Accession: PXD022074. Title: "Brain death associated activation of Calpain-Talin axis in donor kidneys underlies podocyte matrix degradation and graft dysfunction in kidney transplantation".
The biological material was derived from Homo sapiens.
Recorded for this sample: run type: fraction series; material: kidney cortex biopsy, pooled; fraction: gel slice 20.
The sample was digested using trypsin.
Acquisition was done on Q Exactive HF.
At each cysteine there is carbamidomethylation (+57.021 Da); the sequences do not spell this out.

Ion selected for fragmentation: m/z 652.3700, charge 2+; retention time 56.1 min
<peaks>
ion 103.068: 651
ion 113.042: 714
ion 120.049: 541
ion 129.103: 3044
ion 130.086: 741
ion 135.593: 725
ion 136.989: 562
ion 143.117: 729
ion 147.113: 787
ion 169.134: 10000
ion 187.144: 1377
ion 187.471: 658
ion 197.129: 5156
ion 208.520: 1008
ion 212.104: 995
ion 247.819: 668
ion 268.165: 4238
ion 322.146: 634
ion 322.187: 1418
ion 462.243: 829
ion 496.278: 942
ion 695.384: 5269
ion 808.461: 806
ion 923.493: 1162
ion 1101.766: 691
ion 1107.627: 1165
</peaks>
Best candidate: (+26)-AVAIDLPGLGHSK
Confidence: more likely than not, 80%
Lower-ranked matches: other, less likely, 20%
Observed mass: 1302.725 Da
Fragment matches:
m/z 129.103: y1-H2O
m/z 130.086: y1-NH3
m/z 147.113: y1
m/z 169.134: a2
m/z 197.129: b2
m/z 268.165: b3
m/z 462.243: PGLGH internal
m/z 496.278: b5
m/z 695.384: y7
m/z 808.461: y8
m/z 923.493: y9
m/z 1107.627: y11